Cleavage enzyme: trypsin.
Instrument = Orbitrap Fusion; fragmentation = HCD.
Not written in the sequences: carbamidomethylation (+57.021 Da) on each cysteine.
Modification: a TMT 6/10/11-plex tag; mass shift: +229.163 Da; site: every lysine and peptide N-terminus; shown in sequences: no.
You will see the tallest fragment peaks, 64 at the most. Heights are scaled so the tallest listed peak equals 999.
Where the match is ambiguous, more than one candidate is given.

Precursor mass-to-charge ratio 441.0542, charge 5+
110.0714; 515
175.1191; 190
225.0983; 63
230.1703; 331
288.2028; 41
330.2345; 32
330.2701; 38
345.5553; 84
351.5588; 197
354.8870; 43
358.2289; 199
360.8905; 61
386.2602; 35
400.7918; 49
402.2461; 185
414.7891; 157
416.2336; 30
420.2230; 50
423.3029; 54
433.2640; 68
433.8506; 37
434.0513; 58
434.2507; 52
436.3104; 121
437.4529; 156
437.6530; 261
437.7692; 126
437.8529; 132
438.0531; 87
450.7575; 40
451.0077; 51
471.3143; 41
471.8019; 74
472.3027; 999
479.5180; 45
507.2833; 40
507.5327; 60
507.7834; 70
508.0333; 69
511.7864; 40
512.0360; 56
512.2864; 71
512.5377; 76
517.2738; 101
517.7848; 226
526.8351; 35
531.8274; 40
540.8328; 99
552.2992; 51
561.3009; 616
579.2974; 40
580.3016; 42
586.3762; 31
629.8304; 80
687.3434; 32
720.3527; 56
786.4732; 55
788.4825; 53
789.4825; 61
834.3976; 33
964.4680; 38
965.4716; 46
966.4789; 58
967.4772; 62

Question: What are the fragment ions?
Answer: 175.1191 y1+ +R | 288.2028 y2+ +I | 402.2461 y3+ +N | 517.2738 y4+ +D | 437.7692 y5++ +K | 517.7848 y6++ +C | 561.3009 y7++ +S | 629.8304 y8++ +H | 420.2230 y8+++ | 687.3434 y9++ +D | 358.2289 b1+ +Q | 471.3143 b2+ +L | 414.7891 b3++ +K | 472.3027 b4++ +D | 540.8328 b5++ +H | 360.8905 b5+++ | 552.2992 y7-H2O++ | 531.8274 b5-H2O++ | 330.2345 a1+ | 437.4529 precursor-H2O^5 | 437.6530 precursor-NH3^5 | 225.0983 internal-HS | 586.3762 internal-LKD | 720.3527 internal-SCKD | 110.0714 imm. H | 230.1703 intact tag | 437.8529 precursor-NH3^5 isotope | 438.0531 precursor-NH3^5 2nd isotope

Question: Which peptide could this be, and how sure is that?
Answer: QLKDHSCKDNIR, 0.99